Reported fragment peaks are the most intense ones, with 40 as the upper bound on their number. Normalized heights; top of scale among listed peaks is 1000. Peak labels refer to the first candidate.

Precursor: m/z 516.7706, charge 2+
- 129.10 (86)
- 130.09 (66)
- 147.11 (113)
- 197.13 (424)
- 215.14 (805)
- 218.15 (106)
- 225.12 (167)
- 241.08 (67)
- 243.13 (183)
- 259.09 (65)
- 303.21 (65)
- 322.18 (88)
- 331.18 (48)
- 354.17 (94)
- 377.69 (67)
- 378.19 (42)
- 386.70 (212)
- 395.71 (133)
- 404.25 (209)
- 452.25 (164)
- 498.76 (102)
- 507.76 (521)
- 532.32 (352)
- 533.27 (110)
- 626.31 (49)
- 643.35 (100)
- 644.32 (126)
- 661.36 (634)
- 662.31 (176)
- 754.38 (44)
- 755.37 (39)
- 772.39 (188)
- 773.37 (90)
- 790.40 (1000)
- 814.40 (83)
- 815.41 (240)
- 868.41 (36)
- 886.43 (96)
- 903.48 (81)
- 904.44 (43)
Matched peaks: {"147.11": "y(1) +K", "303.21": "y(2) +R", "532.32": "y(4) +QT", "661.36": "y(5) +E", "331.18": "y(5)^2+", "790.40": "y(6) +E", "395.71": "y(6)^2+", "903.48": "y(7) +L", "452.25": "y(7)^2+", "243.13": "b(2) +EL", "886.43": "b(7)", "129.10": "y(1)-H2O", "130.09": "y(1)-NH3", "643.35": "y(5)-H2O", "322.18": "y(5)-H2O^2+", "772.39": "y(6)-H2O", "773.37": "y(6)-NH3", "386.70": "y(6)-H2O^2+", "225.12": "b(2)-H2O", "354.17": "b(3)-H2O", "868.41": "b(7)-H2O", "215.14": "a(2)", "507.76": "p-H2O^2+", "241.08": "internal EE-H2O", "259.09": "internal EE"}
Leading candidate: ELEEQTRK - 99%
Modifications: none; Precursor error: +1.8 ppm; Matched intensity: 75%; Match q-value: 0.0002; Protein: Radixin (Rdx, P26043); Protein's organism: Mus musculus; Measured neutral mass: 1031.527 Da

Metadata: Species: Mus musculus. Conditions of this sample: material: liver; extract: carbamyl-lysine peptide immunoenrichment. The digestion used trypsin. Fragmentation was carried out by HCD, with Orbitrap Fusion Lumos as the instrument.